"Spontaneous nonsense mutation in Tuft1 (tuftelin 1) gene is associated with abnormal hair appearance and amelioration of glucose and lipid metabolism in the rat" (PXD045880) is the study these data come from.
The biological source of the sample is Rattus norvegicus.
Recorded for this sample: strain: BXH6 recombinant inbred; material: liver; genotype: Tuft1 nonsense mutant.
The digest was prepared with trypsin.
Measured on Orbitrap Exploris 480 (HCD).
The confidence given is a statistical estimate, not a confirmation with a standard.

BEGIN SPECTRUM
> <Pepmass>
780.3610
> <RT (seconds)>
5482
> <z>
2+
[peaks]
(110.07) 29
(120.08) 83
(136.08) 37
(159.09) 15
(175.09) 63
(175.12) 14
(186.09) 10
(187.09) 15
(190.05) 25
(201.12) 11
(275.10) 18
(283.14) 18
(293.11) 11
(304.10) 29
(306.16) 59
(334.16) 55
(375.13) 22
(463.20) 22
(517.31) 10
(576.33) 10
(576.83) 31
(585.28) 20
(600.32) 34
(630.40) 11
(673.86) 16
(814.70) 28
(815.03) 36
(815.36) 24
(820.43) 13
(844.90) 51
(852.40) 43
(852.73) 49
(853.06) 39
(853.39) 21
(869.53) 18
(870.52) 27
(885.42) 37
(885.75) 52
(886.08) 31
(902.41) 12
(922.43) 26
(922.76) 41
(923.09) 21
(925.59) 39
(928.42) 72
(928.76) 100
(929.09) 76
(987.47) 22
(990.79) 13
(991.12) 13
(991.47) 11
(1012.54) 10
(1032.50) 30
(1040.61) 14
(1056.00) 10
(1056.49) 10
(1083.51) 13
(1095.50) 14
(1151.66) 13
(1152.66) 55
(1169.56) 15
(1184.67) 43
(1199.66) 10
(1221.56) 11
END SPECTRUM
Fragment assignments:
m/z 120.08: F immonium
m/z 175.12: y1
m/z 1083.51: y9
Plausible peptides:
#1 MVM[Oxidation]VFDM[Oxidation]EGLSLR: 0.35
#2 M[Oxidation]VMVFDM[Oxidation]EGLSLR: 0.10
The peaks do not settle the modification site.